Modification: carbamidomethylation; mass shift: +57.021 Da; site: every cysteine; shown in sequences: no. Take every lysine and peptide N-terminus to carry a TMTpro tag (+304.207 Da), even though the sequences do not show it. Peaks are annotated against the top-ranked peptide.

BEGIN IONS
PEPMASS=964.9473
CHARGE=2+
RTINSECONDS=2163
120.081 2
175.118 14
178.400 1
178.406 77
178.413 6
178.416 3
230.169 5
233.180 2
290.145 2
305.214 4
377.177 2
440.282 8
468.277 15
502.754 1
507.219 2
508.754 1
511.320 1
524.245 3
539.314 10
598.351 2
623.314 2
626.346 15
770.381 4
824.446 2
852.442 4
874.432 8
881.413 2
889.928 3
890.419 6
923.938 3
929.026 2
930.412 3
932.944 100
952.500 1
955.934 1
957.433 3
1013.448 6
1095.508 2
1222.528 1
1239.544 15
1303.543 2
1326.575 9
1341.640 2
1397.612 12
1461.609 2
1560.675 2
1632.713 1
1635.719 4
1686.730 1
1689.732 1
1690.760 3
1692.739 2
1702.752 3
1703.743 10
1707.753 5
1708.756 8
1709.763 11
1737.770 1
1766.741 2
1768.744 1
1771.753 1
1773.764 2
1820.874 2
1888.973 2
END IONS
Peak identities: 175.118 y1; 290.145 y2; 377.177 y3; 524.245 y4; 623.314 y5; 770.381 y6; 930.412 y7; 1303.543 y10; 1461.609 y12; 468.277 b1; 539.314 b2; 626.346 b3; 852.442 b5; 507.219 y4-17; 1013.448 y8-64; 1239.544 y10-64; 1326.575 y11-64; 1397.612 y12-64; 1095.508 b7-64; 1341.640 b9-64; 440.282 a1; 511.320 a2; 598.351 a3; 824.446 a5; 932.944 prec-64(2+); 955.934 prec-18(2+); 120.081 F immonium; 305.214 whole tag
Interpretation: YASPEM(ox)CFVFSDR
Estimated confidence: 99%
Share of listed intensity explained: 56%
Bond coverage: 11 of 12
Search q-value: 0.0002
Source protein: Adenylosuccinate lyase (ADSL, P30566)
Location: 21-33
Organism: Homo sapiens
Measured neutral mass: 1927.880 Da

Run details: Sample from Homo sapiens. Digestion enzyme: trypsin. Measured on Orbitrap Fusion Lumos (HCD).